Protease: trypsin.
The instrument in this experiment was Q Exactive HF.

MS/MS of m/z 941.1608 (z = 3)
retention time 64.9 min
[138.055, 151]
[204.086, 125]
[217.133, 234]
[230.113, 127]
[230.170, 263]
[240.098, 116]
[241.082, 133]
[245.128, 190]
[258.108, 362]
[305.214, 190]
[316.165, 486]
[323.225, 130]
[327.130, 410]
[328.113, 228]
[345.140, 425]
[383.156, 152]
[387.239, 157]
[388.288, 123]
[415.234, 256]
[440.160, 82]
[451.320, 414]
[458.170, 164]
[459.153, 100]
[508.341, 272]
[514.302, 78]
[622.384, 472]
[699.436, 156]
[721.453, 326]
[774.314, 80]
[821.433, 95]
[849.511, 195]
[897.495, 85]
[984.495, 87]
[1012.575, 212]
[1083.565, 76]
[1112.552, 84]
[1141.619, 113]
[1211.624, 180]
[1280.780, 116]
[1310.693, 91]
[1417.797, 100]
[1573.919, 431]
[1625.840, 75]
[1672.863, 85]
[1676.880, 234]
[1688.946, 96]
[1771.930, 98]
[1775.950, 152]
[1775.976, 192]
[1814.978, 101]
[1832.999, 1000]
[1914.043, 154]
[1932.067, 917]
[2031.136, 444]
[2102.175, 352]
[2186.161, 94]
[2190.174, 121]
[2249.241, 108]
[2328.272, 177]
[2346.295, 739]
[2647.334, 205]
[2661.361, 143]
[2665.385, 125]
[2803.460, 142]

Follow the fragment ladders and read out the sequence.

The precursor has m/z 941.1608 and charge 3+, which gives a neutral mass of 2820.461 Da.

y ladder as read from the C-terminus, with water plus a proton (19.018) as the base:
y1 451.320: +432.302 = K(+304.21)
y2 508.341: +57.021 = G
y3 622.384: +114.043 = N
y4 721.453: +99.069 = V
y5 849.511: +128.058 = Q
y6 1012.575: +163.064 = Y
y7 1141.619: +129.044 = E
y8 1573.919: +432.300 = K(+304.21)
y9 1688.946: +115.027 = D
y10 1775.976: +87.030 = S
y11 1832.999: +57.023 = G
y12 1932.067: +99.068 = V
y13 2031.136: +99.069 = V
y14 2102.175: +71.039 = A
y15 2249.241: +147.066 = F
y16 2346.295: +97.054 = P
From the final y ion to the full peptide (MH+): 475.17 = an open gap

In the b series, reading runs from the N-terminus and begins at a proton (1.007):
b2 258.108: +257.101 = a gap that may be A + W, or C(+57.02) + P, or E + Q (this step gives no order)
b3 345.140: +87.032 = S

Given the precursor mass, the b ion at 345.140 and the y ion at 2346.295 break bonds that are 131.04 apart: M

Reading, N- to C-terminus: <257.101>SMPFAVVGSDK[TMTpro]EYQVNGK[TMTpro] (unresolved stretches are given as masses).

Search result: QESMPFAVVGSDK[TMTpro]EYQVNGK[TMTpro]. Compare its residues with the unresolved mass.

- QE: calculated 257.101, observed 257.101
Peptide mass: 2820.461 Da (calculated).

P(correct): 99%
Assignments: 451.32 is y1, 508.34 is y2, 622.38 is y3, 721.45 is y4, 849.51 is y5, 1012.58 is y6, 1141.62 is y7, 1573.92 is y8, 1688.95 is y9, 1775.98 is y10, 1833.00 is y11, 1932.07 is y12, 2031.14 is y13, 2102.18 is y14, 2249.24 is y15, 2346.30 is y16, 258.11 is b2, 345.14 is b3, 1814.98 is y11-18, 1914.04 is y12-18, 2328.27 is y16-18, 240.10 is b2-18, 241.08 is b2-17, 327.13 is b3-18, 328.11 is b3-17, 458.17 is b4-18, 459.15 is b4-17, 774.31 is b7-17, 230.11 is a2, 217.13 is PF-28 internal, 245.13 is PF internal, 316.17 is PFA internal, 415.23 is PFAV internal, 514.30 is PFAVV internal, 305.21 is whole tag